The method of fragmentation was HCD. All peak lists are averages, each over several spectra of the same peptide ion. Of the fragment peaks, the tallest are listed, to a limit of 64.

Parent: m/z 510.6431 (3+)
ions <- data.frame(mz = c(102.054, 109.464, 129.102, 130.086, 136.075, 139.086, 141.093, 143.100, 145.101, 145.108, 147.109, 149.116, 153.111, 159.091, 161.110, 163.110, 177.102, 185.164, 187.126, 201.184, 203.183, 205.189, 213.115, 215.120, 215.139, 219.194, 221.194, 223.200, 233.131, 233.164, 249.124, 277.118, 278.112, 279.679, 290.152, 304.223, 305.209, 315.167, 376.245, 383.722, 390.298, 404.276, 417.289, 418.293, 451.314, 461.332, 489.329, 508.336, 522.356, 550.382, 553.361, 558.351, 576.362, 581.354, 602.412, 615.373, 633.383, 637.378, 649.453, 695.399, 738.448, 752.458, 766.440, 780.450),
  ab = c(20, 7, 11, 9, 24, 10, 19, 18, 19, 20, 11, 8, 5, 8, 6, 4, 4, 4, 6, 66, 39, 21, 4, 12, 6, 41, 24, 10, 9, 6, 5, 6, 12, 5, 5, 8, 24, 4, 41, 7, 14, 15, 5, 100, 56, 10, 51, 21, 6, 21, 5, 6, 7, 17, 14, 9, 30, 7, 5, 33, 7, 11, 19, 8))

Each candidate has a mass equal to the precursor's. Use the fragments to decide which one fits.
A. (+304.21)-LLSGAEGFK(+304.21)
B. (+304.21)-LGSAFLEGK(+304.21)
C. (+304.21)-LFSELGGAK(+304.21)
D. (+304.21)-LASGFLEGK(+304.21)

Candidate D.

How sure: near certain, 99%
Assigned peaks:
mz,ion
102.05,imm. E
305.21,whole tag
390.30,a1+
418.29,b1+
451.31,y1+
461.33,a2+
489.33,b2+
508.34,y2+
558.35,b3-H2O+
576.36,b3+
615.37,b4-H2O+
633.38,b4+
637.38,y3+
752.46,a5+
780.45,b5+